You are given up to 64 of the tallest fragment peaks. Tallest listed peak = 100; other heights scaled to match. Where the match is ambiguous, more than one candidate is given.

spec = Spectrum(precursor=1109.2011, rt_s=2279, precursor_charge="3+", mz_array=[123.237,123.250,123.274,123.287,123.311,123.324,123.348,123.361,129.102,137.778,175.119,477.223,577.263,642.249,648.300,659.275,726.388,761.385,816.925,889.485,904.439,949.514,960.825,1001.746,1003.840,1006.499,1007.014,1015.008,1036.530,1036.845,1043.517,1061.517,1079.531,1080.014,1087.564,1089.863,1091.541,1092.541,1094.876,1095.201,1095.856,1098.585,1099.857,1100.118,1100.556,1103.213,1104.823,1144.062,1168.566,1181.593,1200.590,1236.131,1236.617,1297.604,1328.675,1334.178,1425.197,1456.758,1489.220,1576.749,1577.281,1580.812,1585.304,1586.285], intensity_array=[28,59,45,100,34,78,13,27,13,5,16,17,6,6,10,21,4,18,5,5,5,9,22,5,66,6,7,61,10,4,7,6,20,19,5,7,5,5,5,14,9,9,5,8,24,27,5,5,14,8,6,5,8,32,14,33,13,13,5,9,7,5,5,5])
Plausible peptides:
  SGGDEGRPVALEEPGQNPVSAAFRQVAEQCAR, 0.90
PTMs: none
Chemical formula: C138H221N45O49S
Precursor mass error: -2.7 ppm
Explained intensity: 28%
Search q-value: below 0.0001
Species: Akkermansia muciniphila
Residues the ladder does not order: S1-R7, P8-V9, P14-N17, P18-R24, Q25-E28, C30-A31
Annotation: 175.119 y1, 477.223 y4, 642.249 b7-NH3, 659.275 b7, 816.925 y15 2+, 904.439 y8, 1006.499 y19-NH3 2+, 1015.008 y19 2+, 1043.517 y9-NH3, 1079.531 y20 2+, 1103.213 p-H2O 3+, 1144.062 y21 2+, 1168.566 b12, 1200.590 y22 2+, 1236.131 y23 2+, 1297.604 b13, 1334.178 y25 2+, 1425.197 b28 2+, 1489.220 b29 2+

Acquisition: Sample origin: Akkermansia muciniphila ATCC BAA-835. Conditions of this sample: strain: MucT (ATCC BAA-835); material: cells; medium: basal medium; treatment: vehicle control; time: 21 h. enzyme=trypsin. The mass spectrometer used was Orbitrap Exploris 480, with HCD as the fragmentation method.